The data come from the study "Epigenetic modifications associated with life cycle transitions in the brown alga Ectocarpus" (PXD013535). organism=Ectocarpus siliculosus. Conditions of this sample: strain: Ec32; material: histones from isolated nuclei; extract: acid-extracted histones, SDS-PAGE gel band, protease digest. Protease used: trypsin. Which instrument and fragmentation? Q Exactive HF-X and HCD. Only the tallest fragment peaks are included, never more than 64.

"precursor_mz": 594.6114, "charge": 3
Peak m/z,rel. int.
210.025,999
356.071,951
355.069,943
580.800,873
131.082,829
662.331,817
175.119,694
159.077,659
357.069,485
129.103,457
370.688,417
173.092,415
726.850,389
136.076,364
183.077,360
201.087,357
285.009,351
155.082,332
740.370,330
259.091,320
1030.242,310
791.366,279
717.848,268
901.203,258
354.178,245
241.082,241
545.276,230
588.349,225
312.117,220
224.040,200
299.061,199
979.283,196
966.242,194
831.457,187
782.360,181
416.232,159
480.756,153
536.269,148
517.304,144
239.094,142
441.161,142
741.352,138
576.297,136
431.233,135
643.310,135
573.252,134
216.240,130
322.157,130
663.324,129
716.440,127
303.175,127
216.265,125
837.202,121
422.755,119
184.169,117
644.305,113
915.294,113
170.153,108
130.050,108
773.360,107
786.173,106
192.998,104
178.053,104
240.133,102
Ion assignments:
mz,ion
175.12,y1 +R
517.30,y4 +VKD
588.35,y5 +A
716.44,y6 +K
831.46,y7 +D
416.23,y7²⁺
480.76,y8²⁺ +E
545.28,y9²⁺ +E
580.80,y10²⁺ +A
662.33,y11²⁺ +Y
726.85,y12²⁺ +E
791.37,y13²⁺ +E
201.09,b2 +EA
536.27,y9-H2O²⁺
717.85,y12-H2O²⁺
782.36,y13-H2O²⁺
183.08,b2-H2O
312.12,b3-H2O
441.16,b4-H2O
173.09,a2
136.08,imm Y
Interpretation: EAEEYAEEDKAVKDR 0.99
Molecular formula: C74H116N20O31 | Mass error: +0.5 ppm | Organism: Ectocarpus siliculosus | Order not fixed by the main ion series: E1-A2, V12-D14